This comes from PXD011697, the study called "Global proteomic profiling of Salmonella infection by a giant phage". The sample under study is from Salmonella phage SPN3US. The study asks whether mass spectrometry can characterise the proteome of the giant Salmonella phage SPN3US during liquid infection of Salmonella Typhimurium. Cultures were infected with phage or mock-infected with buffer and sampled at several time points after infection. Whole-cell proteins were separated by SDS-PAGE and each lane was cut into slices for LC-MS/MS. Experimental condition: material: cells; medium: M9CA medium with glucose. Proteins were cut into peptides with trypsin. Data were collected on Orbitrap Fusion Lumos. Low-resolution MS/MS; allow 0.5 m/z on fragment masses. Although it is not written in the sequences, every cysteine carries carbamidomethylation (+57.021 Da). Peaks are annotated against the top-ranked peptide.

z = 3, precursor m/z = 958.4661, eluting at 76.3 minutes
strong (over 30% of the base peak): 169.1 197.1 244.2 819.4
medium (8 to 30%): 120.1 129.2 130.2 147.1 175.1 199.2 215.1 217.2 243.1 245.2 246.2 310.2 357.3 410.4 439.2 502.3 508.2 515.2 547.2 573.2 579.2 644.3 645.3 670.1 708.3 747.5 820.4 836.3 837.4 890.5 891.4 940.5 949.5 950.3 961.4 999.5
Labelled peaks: {"y1": 147.1, "y2": 246.2, "y5": 579.2, "y6": 708.3, "y7": 836.3, "y8": 949.5, "b2": 197.1, "b3": 310.2, "b4": 439.2, "y3-H2O": 357.3, "y7-NH3": 819.4, "b5-H2O": 508.2, "a2": 169.1, "y7-NH3 isotope": 820.4, "y8 isotope": 950.3}
Proposed peptide: [+26.0157]-AVIESENSAERDQLLENLQEGM[+15.9949]EVK - 40%; else anything else - 60%